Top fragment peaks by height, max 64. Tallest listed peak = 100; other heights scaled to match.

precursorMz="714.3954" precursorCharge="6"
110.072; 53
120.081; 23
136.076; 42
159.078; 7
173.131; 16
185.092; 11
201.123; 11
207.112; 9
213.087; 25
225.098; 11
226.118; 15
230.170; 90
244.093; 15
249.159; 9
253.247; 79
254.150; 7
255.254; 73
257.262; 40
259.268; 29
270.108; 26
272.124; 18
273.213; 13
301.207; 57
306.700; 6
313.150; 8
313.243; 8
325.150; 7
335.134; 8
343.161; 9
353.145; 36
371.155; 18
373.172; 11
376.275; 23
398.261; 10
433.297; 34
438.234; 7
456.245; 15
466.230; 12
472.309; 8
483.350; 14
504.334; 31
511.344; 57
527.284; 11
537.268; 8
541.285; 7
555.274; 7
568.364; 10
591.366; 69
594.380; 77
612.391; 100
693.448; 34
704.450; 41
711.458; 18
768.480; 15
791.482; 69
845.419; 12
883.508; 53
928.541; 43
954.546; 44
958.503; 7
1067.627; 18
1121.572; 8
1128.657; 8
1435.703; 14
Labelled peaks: 376.28 y1 +K[+229.1629], 433.30 y2 +G, 504.33 y3 +A, 591.37 y4 +S, 704.45 y5 +L, 791.48 y6 +S, 928.54 y7 +H, 1128.66 y9 +SI, 301.21 b1 +[+229.1629]-A, 398.26 b2 +P, 511.34 b3 +I, 612.39 b4 +T, 711.46 b5 +V, 768.48 b6 +G, 883.51 b7 +D, 954.55 b8 +A, 1067.63 b9 +I, 594.38 b4-H2O, 693.45 b5-H2O, 273.21 a1, 483.35 a3, 159.08 internal GT, 185.09 internal PD-CO, 201.12 internal TV, 213.09 internal PD, 225.10 internal HS, 226.12 internal PQ, 244.09 internal EN, 270.11 internal PDG, 272.12 internal VGD, 313.15 internal PQS, 343.16 internal VGDA, 371.16 internal PDGT, 373.17 internal TVGD, 472.31 internal NK[+229.1629], 555.27 internal PDGTLA, 110.07 immonium H, 136.08 immonium Y, 230.17 tag ion
First choice: [+229.1629]-APITVGDAIPDGTLAYLDEENK[+229.1629]PQSVSIHSLSAGK[+229.1629]
Estimated confidence: 99%
Not ruled out: none found
Modified residues: a TMT 6/10/11-plex tag on the N-terminus, a TMT 6/10/11-plex tag on K22 and a TMT 6/10/11-plex tag on K35
Intensity explained: 72%
Backbone bonds with an ion: 17 of 34
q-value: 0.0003
Organism: Pisum sativum
Residues whose order the peaks leave open: P10-V26, S27-I28

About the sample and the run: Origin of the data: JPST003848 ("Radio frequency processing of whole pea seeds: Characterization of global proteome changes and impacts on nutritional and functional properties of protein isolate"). The sample was obtained from Lathyrus oleraceus subsp. oleraceus. Sample details: material: seed protein isolate. Digestion was done with trypsin. The instrument was Q Exactive.